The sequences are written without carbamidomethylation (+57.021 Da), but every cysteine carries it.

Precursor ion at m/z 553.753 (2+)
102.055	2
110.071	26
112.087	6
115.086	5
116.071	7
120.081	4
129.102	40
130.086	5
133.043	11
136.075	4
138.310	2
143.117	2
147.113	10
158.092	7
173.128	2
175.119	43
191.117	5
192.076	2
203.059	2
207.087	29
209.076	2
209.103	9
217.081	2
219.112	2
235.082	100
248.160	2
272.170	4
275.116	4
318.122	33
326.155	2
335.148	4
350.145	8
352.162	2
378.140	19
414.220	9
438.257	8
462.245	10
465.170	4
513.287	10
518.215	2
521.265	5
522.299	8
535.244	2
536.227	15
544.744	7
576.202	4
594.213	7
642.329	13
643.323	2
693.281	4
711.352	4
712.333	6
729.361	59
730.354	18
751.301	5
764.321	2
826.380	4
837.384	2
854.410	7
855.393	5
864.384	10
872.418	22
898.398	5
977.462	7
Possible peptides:
#1 RWACPTCR | 0.95
Modifications: only the fixed ones | Formula: C45H71N17O12S2 | Calculated mass: 1105.4910 Da | Intensity explained: 19% | Protein: E3 ubiquitin-protein ligase RNF135 (RNF135, Q8IUD6) | Position in protein: 56-63 | Taxon: Homo sapiens | Measured neutral mass: 1105.491 Da
Peak assignments: imm. R-NH3 = 112.087, imm. C(cam) = 133.043, y(1)-NH3 = 158.092, y(1) = 175.119, y(2)-NH3 = 318.122, b(2)-NH3 = 326.155, y(2) = 335.148, b(3) = 414.220, precursor-H2O(2+) = 544.744, y(5) = 693.281, y(6) = 764.321

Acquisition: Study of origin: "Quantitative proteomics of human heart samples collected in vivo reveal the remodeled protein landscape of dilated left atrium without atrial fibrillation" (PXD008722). Sample organism: Homo sapiens. Sample details: material: right atrium biopsy; clinical group: mitral valve regurgitation; fraction: 3. Digested with trypsin. The measurements used Q Exactive as the mass spectrometer and HCD for fragmentation.